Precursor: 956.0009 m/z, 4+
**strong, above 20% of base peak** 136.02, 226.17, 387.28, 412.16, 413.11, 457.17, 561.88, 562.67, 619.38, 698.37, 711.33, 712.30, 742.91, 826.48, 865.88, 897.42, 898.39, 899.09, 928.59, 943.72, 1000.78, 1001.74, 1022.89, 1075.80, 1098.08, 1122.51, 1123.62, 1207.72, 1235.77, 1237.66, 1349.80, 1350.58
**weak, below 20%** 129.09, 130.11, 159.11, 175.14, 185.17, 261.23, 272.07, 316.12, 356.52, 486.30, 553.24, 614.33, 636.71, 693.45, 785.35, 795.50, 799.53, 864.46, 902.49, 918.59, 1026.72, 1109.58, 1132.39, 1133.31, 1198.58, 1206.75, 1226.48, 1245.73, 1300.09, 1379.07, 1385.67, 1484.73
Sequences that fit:
1. FLLGRKEEEAVLVGGEWSPSLDGLDPQADPQVLVR at M+1 (confidence 85%)
2. other (confidence 15%)
Modified residues: none
Monoisotopic mass: 3818.9843 Da
Explained intensity: 50%
Bonds covered: 14 of 34
Taxon: Mus musculus
Measured neutral mass: 3819.974 Da (M+1 peak)
Stretches of unproven order: F1-V11, G14-E16, W17-G23, P26-Q27, L33-V34
Fragment assignments:
mz,ion
175.14,y1
387.28,y3
486.30,y4
614.33,y5
711.33,y6
826.48,y7
897.42,y8
1122.51,y10
561.88,y10²⁺
1237.66,y11
619.38,y11²⁺
636.71,b11²⁺
1385.67,b12
693.45,b12²⁺
1484.73,b13
742.91,b13²⁺
864.46,b16²⁺
1235.77,b23²⁺
1349.80,b25²⁺
698.37,b6-NH3
159.11,imm. W
712.30,y6 M+1
1123.62,y10 M+1

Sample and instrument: Protease: trypsin. Instrument: Orbitrap Fusion, HCD. Low-resolution MS/MS; allow 0.5 m/z on fragment masses.